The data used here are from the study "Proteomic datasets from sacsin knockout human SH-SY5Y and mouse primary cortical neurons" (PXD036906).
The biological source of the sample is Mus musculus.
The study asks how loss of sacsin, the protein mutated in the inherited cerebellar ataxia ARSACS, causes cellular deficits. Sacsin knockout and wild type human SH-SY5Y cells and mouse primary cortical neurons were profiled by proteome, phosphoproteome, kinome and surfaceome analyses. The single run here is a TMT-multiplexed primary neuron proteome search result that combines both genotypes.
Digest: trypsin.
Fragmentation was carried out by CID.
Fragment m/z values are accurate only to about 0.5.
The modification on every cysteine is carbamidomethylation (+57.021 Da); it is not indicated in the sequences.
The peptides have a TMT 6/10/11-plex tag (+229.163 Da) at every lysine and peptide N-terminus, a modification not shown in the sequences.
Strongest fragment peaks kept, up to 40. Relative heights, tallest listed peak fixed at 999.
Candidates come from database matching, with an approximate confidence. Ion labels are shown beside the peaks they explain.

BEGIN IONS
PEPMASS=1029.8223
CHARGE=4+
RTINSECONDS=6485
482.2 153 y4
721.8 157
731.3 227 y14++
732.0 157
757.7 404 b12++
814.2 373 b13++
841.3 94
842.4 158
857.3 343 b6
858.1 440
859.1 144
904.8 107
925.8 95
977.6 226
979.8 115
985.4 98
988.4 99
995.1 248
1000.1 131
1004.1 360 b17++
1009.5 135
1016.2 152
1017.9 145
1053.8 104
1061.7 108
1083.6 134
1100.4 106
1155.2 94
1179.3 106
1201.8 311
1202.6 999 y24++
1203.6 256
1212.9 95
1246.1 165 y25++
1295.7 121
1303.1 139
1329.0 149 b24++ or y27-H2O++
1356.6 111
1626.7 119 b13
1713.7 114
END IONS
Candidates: {"TTPSLQDPLFLAISPPVSSSTSISPPLPTSSVVTPPLR": "60%", "something else": "40%"}
Precursor neutral mass: 4115.260 Da